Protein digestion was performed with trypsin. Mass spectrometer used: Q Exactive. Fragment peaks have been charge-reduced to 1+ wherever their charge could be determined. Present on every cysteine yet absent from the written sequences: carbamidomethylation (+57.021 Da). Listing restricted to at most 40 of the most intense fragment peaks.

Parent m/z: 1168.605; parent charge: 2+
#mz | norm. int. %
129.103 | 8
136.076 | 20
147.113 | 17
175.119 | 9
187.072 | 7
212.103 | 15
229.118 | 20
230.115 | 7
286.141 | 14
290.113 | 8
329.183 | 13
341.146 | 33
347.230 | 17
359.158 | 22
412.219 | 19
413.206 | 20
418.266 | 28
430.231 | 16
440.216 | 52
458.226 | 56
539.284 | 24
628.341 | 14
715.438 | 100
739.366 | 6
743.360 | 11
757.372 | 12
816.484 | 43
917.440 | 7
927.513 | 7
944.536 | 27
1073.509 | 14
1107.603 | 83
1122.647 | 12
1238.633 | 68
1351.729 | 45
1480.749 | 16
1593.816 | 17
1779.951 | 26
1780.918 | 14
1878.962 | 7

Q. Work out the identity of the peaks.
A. 147.11 -> y1 +K, 347.23 -> y3 +TV, 418.27 -> y4 +A, 715.44 -> y7 +PTV, 816.48 -> y8 +T, 944.54 -> y9 +Q, 1107.60 -> y10 +Y, 1238.63 -> y11 +M, 1351.73 -> y12 +L, 1878.96 -> y17, 229.12 -> b2 +VE, 286.14 -> b3 +G, 458.23 -> b5 +TA, 743.36 -> b8 +VGE, 129.10 -> y1-H2O, 927.51 -> y9-NH3, 440.22 -> b5-H2O, 539.28 -> b6-H2O, 430.23 -> a5, 187.07 -> EG internal, 212.10 -> QT-H2O internal, 230.12 -> QT internal, 329.18 -> GTAV internal, 359.16 -> EGTA internal, 136.08 -> imm. Y

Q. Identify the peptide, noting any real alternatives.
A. VEGTAVGELELMYQTPTVATVK (prob. 99%)

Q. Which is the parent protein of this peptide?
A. Protein kinase A regulatory subunit (Tb11.02.2210, Q385V6), residues 302 to 323.

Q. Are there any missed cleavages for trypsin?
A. None were missed.

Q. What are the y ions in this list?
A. y1, y3, y4, y7, y8, y9, y10, y11, y12 and y17.

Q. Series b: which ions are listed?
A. b2, b3, b5 and b8.